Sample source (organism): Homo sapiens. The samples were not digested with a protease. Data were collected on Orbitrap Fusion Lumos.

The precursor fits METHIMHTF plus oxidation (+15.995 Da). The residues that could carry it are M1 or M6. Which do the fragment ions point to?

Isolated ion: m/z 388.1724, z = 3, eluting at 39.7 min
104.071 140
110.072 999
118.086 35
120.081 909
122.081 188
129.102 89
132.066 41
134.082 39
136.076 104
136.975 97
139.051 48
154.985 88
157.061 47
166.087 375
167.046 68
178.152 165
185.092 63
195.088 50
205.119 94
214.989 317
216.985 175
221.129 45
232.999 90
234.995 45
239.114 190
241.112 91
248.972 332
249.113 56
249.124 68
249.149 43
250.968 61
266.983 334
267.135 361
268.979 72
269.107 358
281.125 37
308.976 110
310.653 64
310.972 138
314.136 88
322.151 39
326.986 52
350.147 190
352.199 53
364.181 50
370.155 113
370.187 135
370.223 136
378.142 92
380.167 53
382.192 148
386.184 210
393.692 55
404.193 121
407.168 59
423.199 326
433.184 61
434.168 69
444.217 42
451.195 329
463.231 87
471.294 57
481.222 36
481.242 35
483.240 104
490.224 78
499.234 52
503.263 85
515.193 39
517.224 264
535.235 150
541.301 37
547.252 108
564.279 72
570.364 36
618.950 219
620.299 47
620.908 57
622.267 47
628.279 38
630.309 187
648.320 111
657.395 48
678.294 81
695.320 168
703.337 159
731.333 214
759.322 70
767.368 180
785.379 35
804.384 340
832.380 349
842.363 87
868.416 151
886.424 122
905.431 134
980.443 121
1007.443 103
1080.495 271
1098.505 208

The site is M1, and the peptide is written M(ox)ETHIMHTF. The observation of y4 at 535.235, y5 at 648.320 and y7 at 886.424 is consistent with M1 and inconsistent with M6.

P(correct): 99%
What each peak is: 166.087 y1 | 267.135 y2 | 404.193 y3 | 535.235 y4 | 648.320 y5 | 785.379 y6 | 886.424 y7 | 515.193 b4 | 628.279 b5 | 759.322 b6 | 380.167 b6++ | 249.124 y2-H2O | 386.184 y3-H2O | 517.224 y4-H2O | 630.309 y5-H2O | 767.368 y6-H2O | 868.416 y7-H2O | 499.234 y8-H2O++ | 314.136 b3-CH4SO | 451.195 b4-CH4SO | 564.279 b5-CH4SO | 695.320 b6-CH4SO | 832.380 b7-CH4SO | 352.199 internal THI | 370.155 internal MHT | 382.192 internal HIM | 481.242 internal ETHI | 483.240 internal THIM | 110.072 imm H | 120.081 imm F